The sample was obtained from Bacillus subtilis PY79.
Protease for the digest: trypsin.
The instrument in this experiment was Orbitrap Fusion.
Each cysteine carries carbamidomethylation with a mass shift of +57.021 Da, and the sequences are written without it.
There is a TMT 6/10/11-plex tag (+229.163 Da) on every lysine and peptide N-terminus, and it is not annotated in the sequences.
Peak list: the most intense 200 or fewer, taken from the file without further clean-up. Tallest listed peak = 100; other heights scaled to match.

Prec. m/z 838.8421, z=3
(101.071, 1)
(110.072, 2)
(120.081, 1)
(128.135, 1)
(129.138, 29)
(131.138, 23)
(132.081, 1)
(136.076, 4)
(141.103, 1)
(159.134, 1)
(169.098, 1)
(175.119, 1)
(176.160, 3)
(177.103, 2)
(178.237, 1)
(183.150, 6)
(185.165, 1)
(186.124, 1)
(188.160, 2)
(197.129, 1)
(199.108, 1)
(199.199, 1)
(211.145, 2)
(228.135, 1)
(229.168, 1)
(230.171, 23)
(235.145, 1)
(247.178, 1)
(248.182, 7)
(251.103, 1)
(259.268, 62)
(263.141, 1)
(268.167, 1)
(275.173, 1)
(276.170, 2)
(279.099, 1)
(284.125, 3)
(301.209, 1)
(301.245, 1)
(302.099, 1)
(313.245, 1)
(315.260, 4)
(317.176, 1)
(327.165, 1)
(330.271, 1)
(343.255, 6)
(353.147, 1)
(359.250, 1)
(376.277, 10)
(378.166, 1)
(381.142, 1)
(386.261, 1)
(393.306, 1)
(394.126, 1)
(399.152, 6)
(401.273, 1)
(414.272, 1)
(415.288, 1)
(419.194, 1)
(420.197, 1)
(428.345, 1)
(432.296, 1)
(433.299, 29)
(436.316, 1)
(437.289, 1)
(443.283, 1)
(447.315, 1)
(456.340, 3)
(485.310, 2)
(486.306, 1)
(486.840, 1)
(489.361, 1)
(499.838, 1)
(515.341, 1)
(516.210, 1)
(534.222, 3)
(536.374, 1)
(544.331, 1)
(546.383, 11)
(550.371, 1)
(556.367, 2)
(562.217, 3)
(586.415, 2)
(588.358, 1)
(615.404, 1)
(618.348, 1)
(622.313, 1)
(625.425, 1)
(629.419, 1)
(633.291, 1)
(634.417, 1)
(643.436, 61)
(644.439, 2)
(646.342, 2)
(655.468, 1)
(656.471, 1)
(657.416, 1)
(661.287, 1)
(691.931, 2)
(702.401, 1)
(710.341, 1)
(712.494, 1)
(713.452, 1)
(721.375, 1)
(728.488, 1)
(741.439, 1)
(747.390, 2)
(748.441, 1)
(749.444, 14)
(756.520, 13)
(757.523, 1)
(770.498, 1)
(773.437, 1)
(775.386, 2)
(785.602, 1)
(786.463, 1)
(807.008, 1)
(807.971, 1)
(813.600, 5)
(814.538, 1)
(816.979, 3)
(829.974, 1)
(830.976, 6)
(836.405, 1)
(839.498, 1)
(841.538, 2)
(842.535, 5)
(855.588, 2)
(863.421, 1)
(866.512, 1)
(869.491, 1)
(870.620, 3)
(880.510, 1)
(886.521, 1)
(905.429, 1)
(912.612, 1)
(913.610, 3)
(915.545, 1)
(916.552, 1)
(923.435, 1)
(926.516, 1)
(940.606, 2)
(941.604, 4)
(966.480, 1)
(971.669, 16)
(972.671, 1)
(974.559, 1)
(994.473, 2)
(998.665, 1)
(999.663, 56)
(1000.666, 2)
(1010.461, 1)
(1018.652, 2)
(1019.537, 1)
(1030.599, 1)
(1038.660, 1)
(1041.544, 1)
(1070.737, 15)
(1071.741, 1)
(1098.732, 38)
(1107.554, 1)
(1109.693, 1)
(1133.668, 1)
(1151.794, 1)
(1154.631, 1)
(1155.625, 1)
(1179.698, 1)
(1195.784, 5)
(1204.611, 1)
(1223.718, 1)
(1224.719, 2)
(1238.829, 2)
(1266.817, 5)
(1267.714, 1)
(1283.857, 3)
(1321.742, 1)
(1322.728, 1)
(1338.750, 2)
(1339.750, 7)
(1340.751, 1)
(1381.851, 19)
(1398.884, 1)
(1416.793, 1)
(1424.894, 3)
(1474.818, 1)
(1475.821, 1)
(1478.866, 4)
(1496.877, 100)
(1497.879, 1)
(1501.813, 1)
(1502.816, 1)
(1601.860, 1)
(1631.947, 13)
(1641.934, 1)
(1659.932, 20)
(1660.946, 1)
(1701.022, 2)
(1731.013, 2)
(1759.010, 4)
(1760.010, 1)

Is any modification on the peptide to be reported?
No, nothing to report.

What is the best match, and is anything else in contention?
LIKGEVPADDYVLPIGK, secure, 99%

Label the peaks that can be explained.
1496.88 [b10], 643.44 [y4], 999.66 [b5], 1098.73 [b6], 129.14 [reporter ion], 433.30 [y2], 230.17 [intact tag], 131.14 [reporter ion], 1659.93 [b11], 1381.85 [b9], 971.67 [a5], 1070.74 [a6], 1631.95 [a11], 756.52 [y5], 546.38 [y3], 376.28 [y1], 399.15 [int PADD], 343.26 [b1], 183.15 [int LP-CO], 1266.82 [b8], 813.60 [b3], 1195.78 [b7], 136.08 [imm(Y)], 1478.87 [b10-H2O], 1759.01 [b12], 315.26 [a1], 456.34 [b2], 562.22 [int PADDY], 870.62 [b4], 284.13 [int PAD], 1731.01 [a12], 1000.67 [b5 isotope], 644.44 [y4 isotope], 211.15 [int LP], 1238.83 [a8], 855.59 [y6], 1018.65 [y7], 625.43 [y4-H2O], 657.42 [int IKGE], 169.10 [int PA], 1641.93 [b11-H2O], 661.29 [int PADDYV], 1660.95 [b11 isotope], 544.33 [int KGE], 1416.79 [y11], 235.15 [int YV-CO], 251.10 [int DY-CO], 141.10 [int PA-CO], 757.52 [y5 isotope], 785.60 [a3], 128.14 [reporter ion], 428.35 [a2], 279.10 [int DY], 415.29 [y2-H2O], 972.67 [a5 isotope], 394.13 [int DDY], 268.17 [int VPA], 1497.88 [b10 isotope], 197.13 [int VP], 1760.01 [b12 isotope], 1071.74 [a6 isotope], 378.17 [int DYV], 263.14 [int YV], 302.10 [int ADD], 359.25 [y1-NH3]

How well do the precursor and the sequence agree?
By calculation the m/z is 838.8432, which means an error of -1.3 ppm.

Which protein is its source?
2-oxoisovalerate dehydrogenase subunit beta (bfmBAB, P37941), residues 179 to 195.

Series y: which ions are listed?
y1, y2, y3, y4, y5, y6, y7 and y11.

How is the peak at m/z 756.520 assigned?
That peak, m/z 756.520, is y5: the last 5 residues (LPIGK), charge 1+.